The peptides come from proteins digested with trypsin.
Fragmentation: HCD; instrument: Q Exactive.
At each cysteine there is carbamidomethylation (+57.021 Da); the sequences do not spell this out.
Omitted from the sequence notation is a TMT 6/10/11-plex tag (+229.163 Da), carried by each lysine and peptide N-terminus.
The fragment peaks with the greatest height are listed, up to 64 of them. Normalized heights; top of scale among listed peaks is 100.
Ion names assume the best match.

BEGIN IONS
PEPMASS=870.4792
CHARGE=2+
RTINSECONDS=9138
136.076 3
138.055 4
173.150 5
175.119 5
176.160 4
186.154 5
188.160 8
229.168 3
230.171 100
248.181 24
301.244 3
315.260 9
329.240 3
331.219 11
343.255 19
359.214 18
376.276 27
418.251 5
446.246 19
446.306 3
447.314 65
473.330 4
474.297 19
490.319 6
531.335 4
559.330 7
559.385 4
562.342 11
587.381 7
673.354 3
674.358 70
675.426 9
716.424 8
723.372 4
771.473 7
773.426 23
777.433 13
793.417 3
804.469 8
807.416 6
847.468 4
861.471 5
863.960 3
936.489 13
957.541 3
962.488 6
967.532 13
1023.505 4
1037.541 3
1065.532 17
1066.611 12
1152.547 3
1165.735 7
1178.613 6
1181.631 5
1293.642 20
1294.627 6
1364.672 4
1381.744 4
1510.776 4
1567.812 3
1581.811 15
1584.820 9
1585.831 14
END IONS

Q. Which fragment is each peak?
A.
y(1) +K: 376.276
y(2) +A: 447.314
y(3) +D: 562.342
y(4) +L: 675.426
y(5) +E: 804.469
y(6) +Y: 967.532
y(8) +DV: 1181.631
y(10) +SL: 1381.744
b(1) +E: 359.214
b(2) +S: 446.246
b(3) +L: 559.330
b(4) +D: 674.358
b(5) +V: 773.426
b(6) +Y: 936.489
b(7) +E: 1065.532
b(8) +L: 1178.613
b(9) +D: 1293.642
b(10) +A: 1364.672
a(1): 331.219
a(2): 418.251
a(3): 531.335
a(7): 1037.541
prec-H2O²⁺: 861.471
imm Y: 136.076
whole tag: 230.171

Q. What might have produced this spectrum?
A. ESLDVYELDAK, near certain, 99%